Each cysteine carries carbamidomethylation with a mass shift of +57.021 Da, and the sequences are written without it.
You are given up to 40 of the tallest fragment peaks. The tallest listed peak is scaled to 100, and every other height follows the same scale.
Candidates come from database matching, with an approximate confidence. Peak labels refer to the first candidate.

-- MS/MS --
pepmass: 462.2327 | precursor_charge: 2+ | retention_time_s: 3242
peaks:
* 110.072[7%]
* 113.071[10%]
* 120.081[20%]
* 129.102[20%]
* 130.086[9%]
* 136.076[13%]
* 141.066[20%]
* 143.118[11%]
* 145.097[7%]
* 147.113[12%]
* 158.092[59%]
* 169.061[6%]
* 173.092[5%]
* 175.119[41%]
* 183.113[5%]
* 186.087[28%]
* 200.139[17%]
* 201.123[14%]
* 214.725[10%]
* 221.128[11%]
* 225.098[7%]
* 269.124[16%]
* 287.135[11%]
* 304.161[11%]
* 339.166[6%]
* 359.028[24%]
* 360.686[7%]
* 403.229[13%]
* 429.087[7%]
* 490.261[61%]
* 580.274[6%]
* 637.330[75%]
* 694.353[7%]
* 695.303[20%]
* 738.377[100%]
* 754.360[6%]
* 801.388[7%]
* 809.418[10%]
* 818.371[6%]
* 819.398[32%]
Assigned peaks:
| m/z | ion |
|---|---|
| 175.12 | y1 +R |
| 304.16 | y2 +E |
| 403.23 | y3 +V |
| 490.26 | y4 +S |
| 637.33 | y5 +F |
| 738.38 | y6 +T |
| 809.42 | y7 +A |
| 186.09 | b2 +NA |
| 287.14 | b3 +T |
| 360.69 | y6-H2O++ |
| 169.06 | b2-NH3 |
| 269.12 | b3-H2O |
| 158.09 | a2 |
| 145.10 | int(AT-CO) |
| 173.09 | int(AT) |
| 120.08 | immonium F |
Proposed sequence: NATFSVER
Estimated probability: 99%
Monoisotopic mass: 922.4508 Da
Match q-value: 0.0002

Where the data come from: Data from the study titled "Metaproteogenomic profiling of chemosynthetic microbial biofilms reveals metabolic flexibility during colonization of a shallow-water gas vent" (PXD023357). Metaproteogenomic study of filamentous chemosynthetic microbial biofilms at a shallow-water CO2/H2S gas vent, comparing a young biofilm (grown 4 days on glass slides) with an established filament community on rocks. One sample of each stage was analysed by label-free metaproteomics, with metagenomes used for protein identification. Sample conditions: organism: microbial mat metagenome (Epsilon- and Gammaproteobacteria); material: filamentous microbial biofilm; setting: shallow-water marine gas vent, about 3 m depth; extract: total protein, Laemmli buffer and urea, in-gel trypsin digest; method: label-free nanoLC-MS/MS, C18, Q Exactive HF, data-dependent acquisition. Enzyme used for proteolysis: trypsin.